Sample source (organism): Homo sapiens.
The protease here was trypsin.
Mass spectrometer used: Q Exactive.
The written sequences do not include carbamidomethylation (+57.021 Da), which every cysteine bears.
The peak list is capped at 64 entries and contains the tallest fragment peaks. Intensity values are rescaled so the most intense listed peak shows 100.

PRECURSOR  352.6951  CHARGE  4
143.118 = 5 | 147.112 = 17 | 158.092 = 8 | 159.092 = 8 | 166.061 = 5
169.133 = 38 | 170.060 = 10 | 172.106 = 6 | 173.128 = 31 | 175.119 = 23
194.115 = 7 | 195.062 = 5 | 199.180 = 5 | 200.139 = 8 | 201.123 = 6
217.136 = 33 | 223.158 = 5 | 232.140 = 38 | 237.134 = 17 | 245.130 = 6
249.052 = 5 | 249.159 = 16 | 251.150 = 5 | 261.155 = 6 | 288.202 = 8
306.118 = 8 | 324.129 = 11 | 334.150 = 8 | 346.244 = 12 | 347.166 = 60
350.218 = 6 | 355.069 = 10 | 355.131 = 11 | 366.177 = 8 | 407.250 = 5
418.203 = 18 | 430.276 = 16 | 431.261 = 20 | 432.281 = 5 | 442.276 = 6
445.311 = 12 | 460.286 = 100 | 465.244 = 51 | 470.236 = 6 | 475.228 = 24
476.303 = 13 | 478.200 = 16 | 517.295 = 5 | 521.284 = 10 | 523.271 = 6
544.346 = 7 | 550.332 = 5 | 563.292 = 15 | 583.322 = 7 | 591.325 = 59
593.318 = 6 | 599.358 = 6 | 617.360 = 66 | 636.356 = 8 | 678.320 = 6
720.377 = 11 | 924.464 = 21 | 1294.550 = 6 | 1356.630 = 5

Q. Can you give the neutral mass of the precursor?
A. It comes to 1406.751 Da, via (m/z − 1.00728) × 4.

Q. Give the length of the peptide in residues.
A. Length: 14 residues.

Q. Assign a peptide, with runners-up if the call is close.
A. GEHPGLSIGDVAKK
Probability correct: 99%
Not ruled out: none

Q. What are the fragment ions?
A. y6+ (617.360), y1+ (147.112), b5+ (478.200), y3+ (346.244), y4+ (445.311), b3+ (324.129), b3-H2O+ (306.118), b7+ (678.320), y4++ (223.158)

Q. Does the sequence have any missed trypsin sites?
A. 1 found, after K13.

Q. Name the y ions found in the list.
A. y1, y3, y4 and y6.

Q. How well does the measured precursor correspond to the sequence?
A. The calculated m/z equals 352.6952; accordingly, the error equals -0.3 ppm.